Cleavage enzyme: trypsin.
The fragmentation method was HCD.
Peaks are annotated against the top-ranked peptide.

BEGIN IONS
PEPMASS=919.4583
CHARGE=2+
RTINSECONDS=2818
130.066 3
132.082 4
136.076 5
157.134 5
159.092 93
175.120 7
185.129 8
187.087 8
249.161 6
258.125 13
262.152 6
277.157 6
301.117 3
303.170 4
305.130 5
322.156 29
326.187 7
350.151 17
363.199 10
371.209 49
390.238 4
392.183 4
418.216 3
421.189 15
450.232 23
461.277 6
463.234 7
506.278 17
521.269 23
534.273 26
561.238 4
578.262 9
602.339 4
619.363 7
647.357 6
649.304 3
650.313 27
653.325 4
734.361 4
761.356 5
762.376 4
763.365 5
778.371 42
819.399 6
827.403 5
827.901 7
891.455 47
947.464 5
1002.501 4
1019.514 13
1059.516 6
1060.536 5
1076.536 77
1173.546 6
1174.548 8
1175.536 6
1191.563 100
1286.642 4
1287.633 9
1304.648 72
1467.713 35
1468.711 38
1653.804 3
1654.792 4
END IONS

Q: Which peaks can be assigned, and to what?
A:
136.076  immonium Y
157.134  a2
159.092  immonium W
175.120  y1
185.129  b2
249.161  int(YL-28)
258.125  int(AW)
262.152  y2
277.157  int(YL)
301.117  int(DGQ)
322.156  int(WY-28)
350.151  int(WY)
363.199  y3
371.209  b3
392.183  int(YLD)
421.189  int(AWY)
450.232  y4
463.234  int(WYL)
506.278  a4
521.269  y5
534.273  b4
578.262  int(WYLD)
619.363  a5
647.357  b5
650.313  y6
734.361  y13^2+
778.371  y7
819.399  b7
827.403  y14^2+
827.901  y14^2+ M+1
891.455  y8
947.464  b8
1019.514  y9
1059.516  y10-17
1076.536  y10
1173.546  y11-18
1174.548  y11-17
1191.563  y11
1286.642  y12-18
1304.648  y12
1467.713  y13
1468.711  y13 M+1
1653.804  y14

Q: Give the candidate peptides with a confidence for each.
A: LAWYLDGQLQEASTSR [99%]

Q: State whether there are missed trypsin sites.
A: It has none.

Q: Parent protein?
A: Transmembrane protein 25 (TMEM25, Q86YD3), residues 63 to 78.

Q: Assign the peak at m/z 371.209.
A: The ion at m/z 371.209 is b3, corresponding to the first 3 residues (LAW), charge 1+.